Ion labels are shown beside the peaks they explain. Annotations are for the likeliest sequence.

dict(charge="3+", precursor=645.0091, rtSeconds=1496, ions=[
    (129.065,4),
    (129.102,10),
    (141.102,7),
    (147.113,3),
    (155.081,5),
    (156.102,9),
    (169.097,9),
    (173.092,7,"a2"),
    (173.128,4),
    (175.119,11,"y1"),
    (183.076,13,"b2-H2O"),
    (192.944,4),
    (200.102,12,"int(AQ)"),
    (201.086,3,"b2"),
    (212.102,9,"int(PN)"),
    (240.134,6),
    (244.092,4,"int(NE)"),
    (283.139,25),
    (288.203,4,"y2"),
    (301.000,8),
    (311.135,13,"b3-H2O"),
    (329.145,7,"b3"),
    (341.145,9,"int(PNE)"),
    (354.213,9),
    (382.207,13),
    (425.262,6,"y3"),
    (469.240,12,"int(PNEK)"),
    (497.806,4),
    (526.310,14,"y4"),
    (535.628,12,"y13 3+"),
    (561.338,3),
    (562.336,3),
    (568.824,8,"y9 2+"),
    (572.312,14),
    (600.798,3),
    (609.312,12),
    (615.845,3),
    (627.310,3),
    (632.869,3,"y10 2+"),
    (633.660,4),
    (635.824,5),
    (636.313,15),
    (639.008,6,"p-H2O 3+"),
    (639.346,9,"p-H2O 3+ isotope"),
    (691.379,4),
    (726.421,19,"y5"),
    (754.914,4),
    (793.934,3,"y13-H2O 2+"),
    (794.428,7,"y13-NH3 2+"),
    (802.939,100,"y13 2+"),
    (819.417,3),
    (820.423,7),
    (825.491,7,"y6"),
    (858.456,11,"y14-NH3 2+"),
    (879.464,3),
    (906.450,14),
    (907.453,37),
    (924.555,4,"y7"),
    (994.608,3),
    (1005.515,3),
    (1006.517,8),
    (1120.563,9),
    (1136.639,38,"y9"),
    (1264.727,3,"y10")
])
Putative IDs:
  EAQPNEKPDVVK(+72.02)THLR | 90%
Molecular formula: C83H137N25O28
Theoretical neutral mass: 1932.0065 Da
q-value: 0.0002
Measured neutral mass: 1932.005 Da
Residues whose order the peaks leave open: E1-A2, P4-E6, P8-D9

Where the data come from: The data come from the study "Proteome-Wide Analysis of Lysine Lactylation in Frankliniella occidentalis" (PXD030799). Species: Frankliniella sp. BIOUG14947-G11. The sample: material: whole insect; extract: anti-lactyllysine immunoaffinity enrichment. The proteins underwent trypsin digestion. Spectra were acquired by HCD fragmentation; the instrument was Q Exactive HF.